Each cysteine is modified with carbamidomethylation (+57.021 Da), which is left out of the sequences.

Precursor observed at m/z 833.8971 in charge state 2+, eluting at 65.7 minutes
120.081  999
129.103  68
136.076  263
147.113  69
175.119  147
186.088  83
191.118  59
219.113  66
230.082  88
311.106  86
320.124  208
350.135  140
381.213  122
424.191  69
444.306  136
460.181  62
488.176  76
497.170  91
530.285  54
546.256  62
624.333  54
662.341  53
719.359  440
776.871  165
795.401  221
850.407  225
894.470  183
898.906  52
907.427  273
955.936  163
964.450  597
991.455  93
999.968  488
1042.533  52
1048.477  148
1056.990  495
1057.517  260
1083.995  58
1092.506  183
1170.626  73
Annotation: 147.11 -> y1 | 381.21 -> y3 | 624.33 -> y6 | 795.40 -> y8 | 894.47 -> y9 | 1170.63 -> y11 | 350.14 -> b3 | 497.17 -> b4 | 129.10 -> y1-H2O | 546.26 -> b5-CH4SO | 424.19 -> int(YM(ox)L) | 120.08 -> imm(F) | 136.08 -> imm(Y)
Suggested sequence: GEYM(ox)LYVGNSGVSFK
P(correct): 99%
Other candidates: none
Modified residues: oxidation on M4 | Formula: C75H111N17O24S | Calculated mass: 1665.7709 Da | Explained intensity: 33% | Backbone bonds with an ion: 7 of 14 | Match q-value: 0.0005 | Protein match: Pentraxin family member (Mptx2, D3YYJ7) | Species: Mus musculus | Neutral mass: 1665.780 Da | Stretches of unproven order: G1-Y3, L5-Y6, G8-N9, S10-V12, S13-F14

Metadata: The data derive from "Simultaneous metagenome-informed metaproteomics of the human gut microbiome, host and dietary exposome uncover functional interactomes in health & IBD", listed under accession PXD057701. Organisms in this study: Homo sapiens and Mus musculus. The digestion used trypsin. Peptides were fragmented with HCD.